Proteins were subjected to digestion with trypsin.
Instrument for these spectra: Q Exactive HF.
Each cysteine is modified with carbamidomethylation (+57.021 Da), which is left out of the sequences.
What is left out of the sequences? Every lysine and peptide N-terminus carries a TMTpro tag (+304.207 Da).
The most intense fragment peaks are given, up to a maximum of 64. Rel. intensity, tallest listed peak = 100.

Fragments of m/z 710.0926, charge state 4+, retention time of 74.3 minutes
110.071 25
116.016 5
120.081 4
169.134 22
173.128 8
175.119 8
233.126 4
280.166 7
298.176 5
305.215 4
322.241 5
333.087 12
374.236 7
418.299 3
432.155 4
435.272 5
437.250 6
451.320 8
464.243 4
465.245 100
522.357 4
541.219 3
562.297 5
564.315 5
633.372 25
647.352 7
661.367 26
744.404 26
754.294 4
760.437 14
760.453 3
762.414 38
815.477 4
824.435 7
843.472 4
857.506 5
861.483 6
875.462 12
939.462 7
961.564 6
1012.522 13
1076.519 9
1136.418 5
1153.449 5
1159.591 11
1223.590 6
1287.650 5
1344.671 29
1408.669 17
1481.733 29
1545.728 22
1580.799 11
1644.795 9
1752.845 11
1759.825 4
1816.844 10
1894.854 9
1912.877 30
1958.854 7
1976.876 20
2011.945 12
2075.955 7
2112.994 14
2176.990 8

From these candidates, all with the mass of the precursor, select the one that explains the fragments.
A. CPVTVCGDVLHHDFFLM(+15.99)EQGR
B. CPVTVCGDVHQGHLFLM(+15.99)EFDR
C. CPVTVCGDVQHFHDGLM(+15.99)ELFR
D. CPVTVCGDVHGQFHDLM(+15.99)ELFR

D fits best. Count of matched b and y ions: 13 for A, 16 for B, 16 for C and 20 for D.

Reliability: confident
Annotation:
* 110.07 = H immonium
* 120.08 = F immonium
* 175.12 = y1
* 280.17 = int PVT-H2O
* 298.18 = int PVT
* 305.22 = cleaved tag
* 333.09 = int CGD
* 432.16 = int VCGD
* 435.27 = y3
* 437.25 = a1
* 465.25 = b1
* 562.30 = b2
* 564.32 = y4
* 633.37 = a3
* 647.35 = y5-CH4SO
* 661.37 = b3
* 744.40 = b4-H2O
* 760.44 = y6-CH4SO
* 762.41 = b4
* 824.44 = y6
* 843.47 = b5-H2O
* 861.48 = b5
* 875.46 = y7-CH4SO
* 939.46 = y7
* 1012.52 = y8-CH4SO
* 1076.52 = y8
* 1159.59 = y9-CH4SO
* 1223.59 = y9
* 1287.65 = y10-CH4SO
* 1344.67 = y11-CH4SO
* 1408.67 = y11
* 1481.73 = y12-CH4SO
* 1545.73 = y12
* 1580.80 = y13-CH4SO
* 1644.80 = y13
* 1752.85 = y15-CH4SO
* 1759.83 = y14
* 1816.84 = y15
* 1912.88 = y16-CH4SO
* 1958.85 = y16-H2O
* 1976.88 = y16
* 2011.95 = y17-CH4SO
* 2075.96 = y17
* 2112.99 = y18-CH4SO
* 2176.99 = y18